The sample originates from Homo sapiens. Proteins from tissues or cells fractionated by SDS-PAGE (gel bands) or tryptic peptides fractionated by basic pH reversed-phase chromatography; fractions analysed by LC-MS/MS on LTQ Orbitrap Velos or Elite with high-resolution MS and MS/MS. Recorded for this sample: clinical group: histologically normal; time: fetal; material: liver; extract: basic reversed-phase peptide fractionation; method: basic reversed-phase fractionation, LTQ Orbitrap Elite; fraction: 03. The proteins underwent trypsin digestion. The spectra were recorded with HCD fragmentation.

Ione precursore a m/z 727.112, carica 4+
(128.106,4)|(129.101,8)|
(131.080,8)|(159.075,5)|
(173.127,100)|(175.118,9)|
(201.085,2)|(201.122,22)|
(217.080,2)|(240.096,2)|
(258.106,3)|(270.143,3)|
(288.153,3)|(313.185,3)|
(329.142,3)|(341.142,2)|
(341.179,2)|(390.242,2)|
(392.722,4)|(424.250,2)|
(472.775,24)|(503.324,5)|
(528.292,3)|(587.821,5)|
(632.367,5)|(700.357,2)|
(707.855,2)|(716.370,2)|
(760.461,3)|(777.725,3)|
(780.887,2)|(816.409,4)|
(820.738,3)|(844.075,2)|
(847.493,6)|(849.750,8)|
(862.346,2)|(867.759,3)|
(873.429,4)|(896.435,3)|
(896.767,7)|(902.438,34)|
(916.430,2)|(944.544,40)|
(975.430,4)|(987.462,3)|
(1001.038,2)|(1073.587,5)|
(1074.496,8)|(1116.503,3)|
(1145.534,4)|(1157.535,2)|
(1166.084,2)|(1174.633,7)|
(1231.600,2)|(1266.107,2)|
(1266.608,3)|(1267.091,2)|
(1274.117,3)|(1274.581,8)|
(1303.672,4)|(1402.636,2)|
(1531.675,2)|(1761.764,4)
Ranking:
- TVSASESEDRLVAEQETEPSKELSKR	0.99
Modifications: none
Chemical formula: C119H201N35O49
Matched intensity: 80%
Bonds covered: 18 of 25
Source protein: Cell cycle progression protein 1 (CCPG1, Q9ULG6)
Location: 184-209
Organism: Homo sapiens
Interpreted peaks:
(128.106,4) "?"|(129.101,8) "?"|
(131.080,8) "int(SA-CO)"|(159.075,5) "int(SA)"|
(173.127,100) "a2"|(175.118,9) "y1"|
(201.085,2) "int(AE)"|(201.122,22) "b2"|
(217.080,2) "int(SE)"|(240.096,2) "int(EQ-H2O)"|
(258.106,3) "int(EQ)"|(270.143,3) "b3-H2O"|
(288.153,3) "b3"|(313.185,3) "int(PSK)"|
(329.142,3) "int(AEQ)"|(341.142,2) "?"|
(341.179,2) "b4-H2O"|(390.242,2) "y3"|
(392.722,4) "?"|(424.250,2) "y7 2+"|
(472.775,24) "y8 2+"|(503.324,5) "y4"|
(528.292,3) "y9-H2O 2+"|(587.821,5) "y10 2+"|
(632.367,5) "y5"|(700.357,2) "?"|
(707.855,2) "y12-NH3 2+"|(716.370,2) "y12 2+"|
(760.461,3) "y6"|(777.725,3) "y20 3+"|
(780.887,2) "y13 2+"|(816.409,4) "y14 2+"|
(820.738,3) "y21 3+"|(844.075,2) "?"|
(847.493,6) "y7"|(849.750,8) "y22 3+"|
(862.346,2) "?"|(867.759,3) "?"|
(873.429,4) "y23 3+"|(896.435,3) "?"|
(896.767,7) "?"|(902.438,34) "y24 3+"|
(916.430,2) "?"|(944.544,40) "y8"|
(975.430,4) "?"|(987.462,3) "?"|
(1001.038,2) "?"|(1073.587,5) "y9"|
(1074.496,8) "?"|(1116.503,3) "?"|
(1145.534,4) "?"|(1157.535,2) "b11-H2O"|
(1166.084,2) "y20 2+"|(1174.633,7) "y10"|
(1231.600,2) "?"|(1266.107,2) "?"|
(1266.608,3) "?"|(1267.091,2) "?"|
(1274.117,3) "y22 2+"|(1274.581,8) "?"|
(1303.672,4) "y11"|(1402.636,2) "?"|
(1531.675,2) "?"|(1761.764,4) "?"